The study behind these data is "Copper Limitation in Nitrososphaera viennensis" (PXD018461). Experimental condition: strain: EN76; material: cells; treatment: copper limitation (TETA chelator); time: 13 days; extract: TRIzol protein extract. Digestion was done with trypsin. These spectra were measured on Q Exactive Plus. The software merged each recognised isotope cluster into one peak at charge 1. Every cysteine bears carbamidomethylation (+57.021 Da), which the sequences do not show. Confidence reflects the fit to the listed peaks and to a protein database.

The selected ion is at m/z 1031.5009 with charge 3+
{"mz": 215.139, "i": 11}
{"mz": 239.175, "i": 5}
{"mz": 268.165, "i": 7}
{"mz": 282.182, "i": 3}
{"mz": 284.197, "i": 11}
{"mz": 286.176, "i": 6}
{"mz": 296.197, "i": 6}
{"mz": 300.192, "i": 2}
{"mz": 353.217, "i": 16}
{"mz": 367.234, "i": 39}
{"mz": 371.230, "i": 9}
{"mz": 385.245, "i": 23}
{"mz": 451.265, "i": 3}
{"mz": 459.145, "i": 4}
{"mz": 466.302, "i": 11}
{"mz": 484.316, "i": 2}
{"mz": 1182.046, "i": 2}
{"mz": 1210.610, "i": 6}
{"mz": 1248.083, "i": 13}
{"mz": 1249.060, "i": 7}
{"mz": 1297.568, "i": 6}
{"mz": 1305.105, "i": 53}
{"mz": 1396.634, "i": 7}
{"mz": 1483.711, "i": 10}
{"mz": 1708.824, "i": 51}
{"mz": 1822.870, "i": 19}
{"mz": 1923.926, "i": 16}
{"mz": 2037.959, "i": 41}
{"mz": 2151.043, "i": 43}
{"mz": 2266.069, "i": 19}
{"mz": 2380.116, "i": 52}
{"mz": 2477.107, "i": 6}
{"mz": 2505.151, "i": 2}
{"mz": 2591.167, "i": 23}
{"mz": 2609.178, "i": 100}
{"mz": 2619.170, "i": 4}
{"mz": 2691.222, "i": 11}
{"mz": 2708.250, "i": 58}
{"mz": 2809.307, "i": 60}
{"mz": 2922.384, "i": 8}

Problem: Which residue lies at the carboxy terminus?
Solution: R, arginine.

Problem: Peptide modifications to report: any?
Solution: No.

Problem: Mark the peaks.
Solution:
y3: 451.265
y10: 1210.610
y13: 1483.711
y15: 1708.824
y16: 1822.870
y17: 1923.926
y18: 2037.959
y19: 2151.043
y20: 2266.069
y21: 2380.116
y22^2+: 1248.083
y23: 2609.178
y23^2+: 1305.105
y24: 2708.250
y25: 2809.307
y26: 2922.384
b3: 284.197
b4: 385.245
b5: 484.316
y21-NH3^2+: 1182.046
y23-H2O: 2591.167
y24-NH3: 2691.222
y25-NH3^2+: 1396.634
b4-H2O: 367.234
b5-H2O: 466.302
int IT: 215.139
int AIT-H2O: 268.165
int AIT: 286.176
int NDND: 459.145

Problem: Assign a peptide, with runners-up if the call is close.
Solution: VAITVNDNDLNTNPQGTDRTTSGQEYIR, 0.99

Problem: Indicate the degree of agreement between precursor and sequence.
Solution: theoretical_mz=1031.5008; error=+0.1 ppm.